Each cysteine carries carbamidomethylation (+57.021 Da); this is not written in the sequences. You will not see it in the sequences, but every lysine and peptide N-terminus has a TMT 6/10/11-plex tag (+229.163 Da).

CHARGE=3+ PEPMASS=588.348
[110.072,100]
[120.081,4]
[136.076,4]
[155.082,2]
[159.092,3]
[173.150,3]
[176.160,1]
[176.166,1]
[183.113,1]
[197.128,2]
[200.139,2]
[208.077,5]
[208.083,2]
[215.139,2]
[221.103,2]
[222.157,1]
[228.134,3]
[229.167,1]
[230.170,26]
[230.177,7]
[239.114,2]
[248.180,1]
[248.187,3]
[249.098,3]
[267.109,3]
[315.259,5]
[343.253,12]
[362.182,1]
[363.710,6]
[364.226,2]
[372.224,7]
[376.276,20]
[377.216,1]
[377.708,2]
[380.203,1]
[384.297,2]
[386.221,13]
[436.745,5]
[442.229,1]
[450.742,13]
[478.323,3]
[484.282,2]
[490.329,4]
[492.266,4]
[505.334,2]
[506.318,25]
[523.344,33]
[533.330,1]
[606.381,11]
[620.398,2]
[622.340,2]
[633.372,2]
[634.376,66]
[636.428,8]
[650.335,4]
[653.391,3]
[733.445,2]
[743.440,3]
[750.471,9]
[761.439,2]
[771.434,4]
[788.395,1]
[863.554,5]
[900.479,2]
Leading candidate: LYQHEINLFK (0.99)
PTMs: only the fixed ones
Chemical formula: C78[13C]8H133N17[15N]2O20
Calculated monoisotopic mass: 1762.0183 Da
Backbone bonds with an ion: 9 of 9
Source protein: CCAAT/enhancer-binding protein zeta (CEBPZ, Q03701)
Position in protein: 212-221
Organism: Homo sapiens
Precursor neutral mass: 1762.022 Da
Residues the ladder does not order: none
Explained peaks:
imm H: 110.072
imm F: 120.081
imm Y: 136.076
IN-CO internal: 200.139
IN internal: 228.134
tag ion: 230.170
HE-CO internal: 239.114
HE-H2O internal: 249.098
HE internal: 267.109
a1: 315.259
b1: 343.253
y1: 376.276
b4-H2O(2+): 377.216
b4-NH3(2+): 377.708
b4(2+): 386.221
b5-NH3(2+): 442.229
b5(2+): 450.742
a2: 478.323
y2-H2O: 505.334
b2: 506.318
y2: 523.344
a3: 606.381
b3: 634.376
y3: 636.428
y4-NH3: 733.445
a4: 743.440
y4: 750.471
b4: 771.434
y5: 863.554
b5: 900.479

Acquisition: The material is from Homo sapiens. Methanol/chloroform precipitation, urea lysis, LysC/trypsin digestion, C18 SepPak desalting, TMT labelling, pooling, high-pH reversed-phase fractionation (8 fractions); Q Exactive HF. Conditions of this sample: run type: fraction series; material: cells; fraction: 6. Proteins were subjected to digestion with trypsin. Instrument: Q Exactive HF; fragmentation: HCD.